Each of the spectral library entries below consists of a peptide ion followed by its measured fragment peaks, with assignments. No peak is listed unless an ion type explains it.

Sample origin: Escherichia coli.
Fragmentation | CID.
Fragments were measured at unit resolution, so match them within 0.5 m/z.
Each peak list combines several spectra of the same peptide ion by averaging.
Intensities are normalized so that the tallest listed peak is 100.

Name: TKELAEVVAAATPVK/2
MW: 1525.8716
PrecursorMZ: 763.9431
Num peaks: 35
343.30 62 y3+
359.20 37 b3+
444.30 95 y4+
445.40 18 y4+ isotope
472.30 33 b4+
497.40 17 y5-H2O+
515.40 31 y5+
543.40 44 b5+
586.40 80 y6+
657.50 71 y7+
658.40 40 y7+ isotope
672.50 49 b6+
673.60 17 b6+ isotope
738.50 37 y8-H2O+
855.50 83 y9+
856.50 28 y9+ isotope
870.50 75 b8+
871.50 26 b8+ isotope
941.50 60 b9+
942.50 34 b9+ isotope
984.50 84 y10+
985.60 53 y10+ isotope
1012.50 39 b10+
1013.50 16 b10+ isotope
1055.60 100 y11+
1056.60 55 y11+ isotope
1083.60 91 b11+
1084.60 44 b11+ isotope
1168.70 52 y12+
1169.70 37 y12+ isotope
1184.60 60 b12+
1185.60 36 b12+ isotope
1279.70 16 y13-H2O+
1297.70 85 y13+
1298.60 66 y13+ isotope
Match probability: 99%